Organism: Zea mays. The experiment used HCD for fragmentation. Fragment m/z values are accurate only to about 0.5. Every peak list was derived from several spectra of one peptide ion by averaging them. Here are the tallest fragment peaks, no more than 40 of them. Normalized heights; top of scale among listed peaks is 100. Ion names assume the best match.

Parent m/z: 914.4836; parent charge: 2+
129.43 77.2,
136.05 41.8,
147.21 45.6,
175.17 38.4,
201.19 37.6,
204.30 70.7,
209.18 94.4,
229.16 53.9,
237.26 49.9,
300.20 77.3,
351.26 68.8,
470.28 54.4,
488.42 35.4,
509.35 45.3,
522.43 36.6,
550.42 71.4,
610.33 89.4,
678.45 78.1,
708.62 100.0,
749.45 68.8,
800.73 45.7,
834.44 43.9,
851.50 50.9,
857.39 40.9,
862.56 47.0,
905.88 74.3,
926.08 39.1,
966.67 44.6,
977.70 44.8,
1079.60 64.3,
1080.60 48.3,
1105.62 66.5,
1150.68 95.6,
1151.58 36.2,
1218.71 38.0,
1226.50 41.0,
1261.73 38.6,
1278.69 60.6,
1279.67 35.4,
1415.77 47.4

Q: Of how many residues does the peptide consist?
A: Residue count: 17.

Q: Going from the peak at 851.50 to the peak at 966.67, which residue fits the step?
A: Subtraction gives 115.17, which matches the residue mass of aspartate (D) (115.03).

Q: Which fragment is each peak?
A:
147.21	y1
204.30	y2
351.26	y3
509.35	y5
610.33	y6
851.50	y8
966.67	y9
1079.60	y10
1150.68	y11
1278.69	y12
1415.77	y13
708.62	y13++
800.73	y15++
229.16	b2
300.20	b3
550.42	b5
678.45	b6
749.45	b7
862.56	b8
977.70	b9
1105.62	b10
1218.71	b11
201.19	a2
905.88	precursor-H2O++
1080.60	y10 isotope
1151.58	y11 isotope
1279.67	y12 isotope

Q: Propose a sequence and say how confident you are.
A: DLALHQAIDQITSAFGK
Reliability: very high, 99%

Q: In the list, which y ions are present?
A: y1, y2, y3, y5, y6, y8, y9, y10, y11, y12, y13 and y15.

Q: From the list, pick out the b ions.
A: b2, b3, b5, b6, b7, b8, b9, b10 and b11.